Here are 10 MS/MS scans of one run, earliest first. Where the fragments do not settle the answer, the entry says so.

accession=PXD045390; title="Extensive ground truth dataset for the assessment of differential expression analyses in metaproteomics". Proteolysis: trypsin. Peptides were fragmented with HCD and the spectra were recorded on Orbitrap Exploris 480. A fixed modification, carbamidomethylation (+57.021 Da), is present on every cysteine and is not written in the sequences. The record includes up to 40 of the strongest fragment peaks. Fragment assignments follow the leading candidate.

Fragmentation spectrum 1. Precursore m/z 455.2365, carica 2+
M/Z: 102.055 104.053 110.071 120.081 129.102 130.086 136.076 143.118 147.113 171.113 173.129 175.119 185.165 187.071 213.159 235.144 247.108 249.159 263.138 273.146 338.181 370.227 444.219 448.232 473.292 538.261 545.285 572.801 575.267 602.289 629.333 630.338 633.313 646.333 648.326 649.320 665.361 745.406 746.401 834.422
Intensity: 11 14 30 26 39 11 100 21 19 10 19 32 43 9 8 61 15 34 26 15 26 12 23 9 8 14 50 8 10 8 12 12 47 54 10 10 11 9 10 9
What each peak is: y(1) +R 175.119; y(4) +MAA 448.232; y(5) +P 545.285; y(5)++ 273.146; y(6) +T 646.333; y(7) +V 745.406; b(2) +YV 263.138; a(2) 235.144; imm M 104.053; imm Y 136.076
Peptide call: YVTPMAAR via the M+1 peak 0.99
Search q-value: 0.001; Protein's organism: Rhizobium johnstonii; Neutral mass: 908.458 Da (M+1 peak)

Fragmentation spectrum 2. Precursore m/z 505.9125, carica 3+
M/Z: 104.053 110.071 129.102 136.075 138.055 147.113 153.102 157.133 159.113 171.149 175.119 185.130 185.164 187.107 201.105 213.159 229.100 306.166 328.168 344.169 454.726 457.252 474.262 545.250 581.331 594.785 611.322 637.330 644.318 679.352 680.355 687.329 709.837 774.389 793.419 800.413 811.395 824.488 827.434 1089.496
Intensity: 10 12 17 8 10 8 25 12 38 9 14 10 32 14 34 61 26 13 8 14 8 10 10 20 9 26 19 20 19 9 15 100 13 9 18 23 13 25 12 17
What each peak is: y(1) +R 175.119; y(4) +EVA 474.262; y(5) +Y 637.330; y(6) +H 774.389; y(9) +GEE 1089.496; y(9)++ 545.250; y(10)++ +V 594.785; y(11)++ +V 644.318; y(12)++ +M 709.837; b(2) +PM 229.100; b(3) +V 328.168; a(2) 201.105; imm M 104.053; imm H 110.071; imm Y 136.075
Peptide call: PMVVGEEHYEVAR 0.99
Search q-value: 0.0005; Neutral mass: 1514.716 Da

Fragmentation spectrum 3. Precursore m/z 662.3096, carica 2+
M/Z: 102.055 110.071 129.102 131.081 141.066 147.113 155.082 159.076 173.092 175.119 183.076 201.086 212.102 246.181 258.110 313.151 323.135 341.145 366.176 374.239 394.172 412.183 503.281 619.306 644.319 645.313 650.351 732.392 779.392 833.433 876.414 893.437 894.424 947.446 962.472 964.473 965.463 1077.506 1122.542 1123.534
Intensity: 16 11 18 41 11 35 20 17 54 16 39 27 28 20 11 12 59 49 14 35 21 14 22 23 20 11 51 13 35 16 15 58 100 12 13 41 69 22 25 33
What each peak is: y(1) +K 147.113; y(2) +V 246.181; y(4) +GA 374.239; y(5) +E 503.281; y(6) +F 650.351; y(7) +E 779.392; y(8) +N 893.437; y(9) +A 964.473; y(11) +GT 1122.542; b(2) +EA 201.086; b(3) +G 258.110; y(1)-H2O 129.102; y(8)-NH3 876.414; y(9)-NH3 947.446; b(2)-H2O 183.076; b(4)-H2O 341.145; b(5)-H2O 412.183; a(1) 102.055; a(2) 173.092; internal GT-CO 131.081; internal GT-H2O 141.066; internal GT 159.076
Peptide call: EAGTANEFEGAVK via the M+1 peak 0.80; EAGTAN[Deamidated]EFEGAVK 0.10
The 1 Da shift has two readings: isotope or deamidation.
Neutral mass: 1322.605 Da (M+1 peak)

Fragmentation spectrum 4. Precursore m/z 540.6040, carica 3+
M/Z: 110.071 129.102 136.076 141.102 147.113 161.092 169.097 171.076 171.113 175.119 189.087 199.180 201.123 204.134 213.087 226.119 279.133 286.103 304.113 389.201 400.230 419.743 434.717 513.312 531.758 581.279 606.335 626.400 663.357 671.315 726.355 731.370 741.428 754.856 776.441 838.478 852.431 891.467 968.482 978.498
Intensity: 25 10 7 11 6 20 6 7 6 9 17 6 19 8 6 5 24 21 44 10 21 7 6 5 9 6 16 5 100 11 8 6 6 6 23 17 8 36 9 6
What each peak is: y(2) +PY 279.133; y(6) 671.315; y(9) +PTV 968.482; y(14)++ 726.355; b(2) +AP 169.097; b(3) +G 226.119; a(2) 141.102; imm H 110.071; imm Y 136.076
Peptide call: APGAFAHPTVPSAHPY 0.75
Neutral mass: 1618.790 Da

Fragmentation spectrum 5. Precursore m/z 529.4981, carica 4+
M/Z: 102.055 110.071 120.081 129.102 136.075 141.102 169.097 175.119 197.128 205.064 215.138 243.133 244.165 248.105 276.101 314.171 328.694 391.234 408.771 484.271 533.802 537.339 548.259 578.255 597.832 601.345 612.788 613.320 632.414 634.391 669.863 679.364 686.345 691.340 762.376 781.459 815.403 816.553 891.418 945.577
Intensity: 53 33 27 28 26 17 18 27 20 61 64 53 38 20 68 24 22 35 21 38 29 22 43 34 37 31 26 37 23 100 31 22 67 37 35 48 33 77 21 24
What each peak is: y(1) +R 175.119; y(6) 686.345; y(10)++ 548.259; y(11)++ +E 612.788; b(5) 578.255; b(6) +L 691.340; b(7) +A 762.376; b(8) +E 891.418; a(1) 102.055; internal LAE 314.171; imm H 110.071
Peptide call: ETLD[Dehydrated]HLAEESANHPDLADR 0.10; ET[Dehydrated]LDHLAEESANHPDLADR 0.10; ETLDHLAE[Dehydrated]ESANHPDLADR 0.10
Positional isomers that this scan does not fully resolve.
Neutral mass: 2113.963 Da

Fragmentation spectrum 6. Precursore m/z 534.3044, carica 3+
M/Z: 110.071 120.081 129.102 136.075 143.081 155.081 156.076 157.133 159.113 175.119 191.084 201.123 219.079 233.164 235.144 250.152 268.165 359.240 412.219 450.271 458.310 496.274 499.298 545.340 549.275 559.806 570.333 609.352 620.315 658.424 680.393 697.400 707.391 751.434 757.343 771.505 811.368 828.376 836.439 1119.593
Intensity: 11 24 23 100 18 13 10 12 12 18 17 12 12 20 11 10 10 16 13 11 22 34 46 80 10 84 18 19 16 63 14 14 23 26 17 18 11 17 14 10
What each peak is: y(1) +R 175.119; y(3) +IA 359.240; y(4) +V 458.310; y(5) +S 545.340; y(6) +I 658.424; y(7) +I 771.505; b(8) 757.343; b(9) +A 828.376; b(9)-NH3 811.368; a(2) 157.133
Peptide call: LASQAGNDAIISVIAR via the M+2 peak 0.90
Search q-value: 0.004; Neutral mass: 1599.891 Da (M+2 peak)

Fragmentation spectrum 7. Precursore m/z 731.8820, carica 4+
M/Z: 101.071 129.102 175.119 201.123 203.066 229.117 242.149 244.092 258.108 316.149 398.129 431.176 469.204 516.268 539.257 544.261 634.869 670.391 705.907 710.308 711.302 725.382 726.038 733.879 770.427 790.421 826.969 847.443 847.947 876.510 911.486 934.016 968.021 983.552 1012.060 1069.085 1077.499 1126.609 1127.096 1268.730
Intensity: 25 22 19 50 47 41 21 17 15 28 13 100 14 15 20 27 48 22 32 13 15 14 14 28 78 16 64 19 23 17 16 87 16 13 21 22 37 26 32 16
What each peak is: y(1) +R 175.119; y(11) 1268.730; y(11)++ 634.869; y(12)++ +A 670.391; y(13)++ +A 705.907; y(14)++ +E 770.427; y(15)++ +I 826.969; y(16)++ +V 876.510; y(17)++ +D 934.016; y(18)++ +V 983.552; y(19)++ +G 1012.060; y(20)++ +N 1069.085; b(2) +SD 203.066; b(3) +I 316.149; b(4) +D 431.176; b(5) +I 544.261; a(5) 516.268; internal DI-CO 201.123; internal DI 229.117; internal IQ 242.149; internal QD 244.092; imm Q 101.071
Peptide call: SDIDIQDNGVDVIEAAPVKADIVKNER via the M+1 peak 0.95
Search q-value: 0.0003; Neutral mass: 2923.499 Da (M+1 peak)

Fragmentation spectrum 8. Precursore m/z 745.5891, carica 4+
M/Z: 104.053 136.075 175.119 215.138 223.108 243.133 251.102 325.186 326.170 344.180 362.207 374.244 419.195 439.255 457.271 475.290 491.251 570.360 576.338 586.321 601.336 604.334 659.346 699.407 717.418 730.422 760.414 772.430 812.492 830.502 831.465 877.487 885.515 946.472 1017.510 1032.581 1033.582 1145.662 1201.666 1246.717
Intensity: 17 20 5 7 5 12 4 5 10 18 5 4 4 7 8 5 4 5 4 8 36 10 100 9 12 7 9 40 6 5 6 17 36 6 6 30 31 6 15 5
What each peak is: no ion series assigned
Peptide call: unknown
Neutral mass: 2978.327 Da

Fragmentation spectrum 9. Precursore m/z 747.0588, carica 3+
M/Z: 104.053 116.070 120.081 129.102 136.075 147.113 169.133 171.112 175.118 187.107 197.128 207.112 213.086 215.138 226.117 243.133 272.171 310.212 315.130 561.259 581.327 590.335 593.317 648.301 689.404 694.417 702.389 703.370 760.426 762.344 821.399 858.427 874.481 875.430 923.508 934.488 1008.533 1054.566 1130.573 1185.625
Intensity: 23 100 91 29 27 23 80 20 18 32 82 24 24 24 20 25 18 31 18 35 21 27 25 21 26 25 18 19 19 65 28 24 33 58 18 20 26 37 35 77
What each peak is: y(1) +K 147.113; y(6) 590.335; y(7) +V 689.404; y(9) +NA 874.481; y(12) +PDV 1185.625; y(12)++ 593.317; b(2) +PV 197.128; b(3) +L 310.212; b(6) +VDG 581.327; b(9) +KDV 923.508; b(10) +M 1054.566; y(1)-H2O 129.102; y(2)-NH3 187.107; a(2) 169.133; internal AV 171.112; internal PD 213.086; imm M 104.053
Peptide call: PVLVDGKDVMPDVNAVLAAMGK 0.90
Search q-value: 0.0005; Neutral mass: 2238.155 Da

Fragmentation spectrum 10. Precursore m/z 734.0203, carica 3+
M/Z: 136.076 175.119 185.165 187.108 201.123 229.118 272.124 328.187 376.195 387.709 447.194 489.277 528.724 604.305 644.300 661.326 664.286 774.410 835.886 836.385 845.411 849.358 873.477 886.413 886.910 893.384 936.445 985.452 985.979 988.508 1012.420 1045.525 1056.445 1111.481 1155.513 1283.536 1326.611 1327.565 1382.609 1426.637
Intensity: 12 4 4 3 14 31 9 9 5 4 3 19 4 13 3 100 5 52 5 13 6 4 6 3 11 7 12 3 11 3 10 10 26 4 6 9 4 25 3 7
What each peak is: y(1) +R 175.119; y(3) +NS 376.195; y(4) +L 489.277; y(5) +D 604.305; y(6) +G 661.326; y(7) +I 774.410; y(7)++ 387.709; y(8) +V 873.477; y(9) +D 988.508; y(10) +G 1045.525; b(2) +VE 229.118; b(3) +V 328.187; b(8) 893.384; b(9) +Y 1056.445; b(10) +V 1155.513; b(12) +GD 1327.565; b(13) +V 1426.637; y(6)-NH3 644.300; a(2) 201.123; internal VGD 272.124; imm Y 136.076
Peptide call: VEVVTPEDYVGDVIGDLNSR + an aluminium ion in place of three protons (+23.958 Da) (site open) 0.90
Neutral mass: 2199.039 Da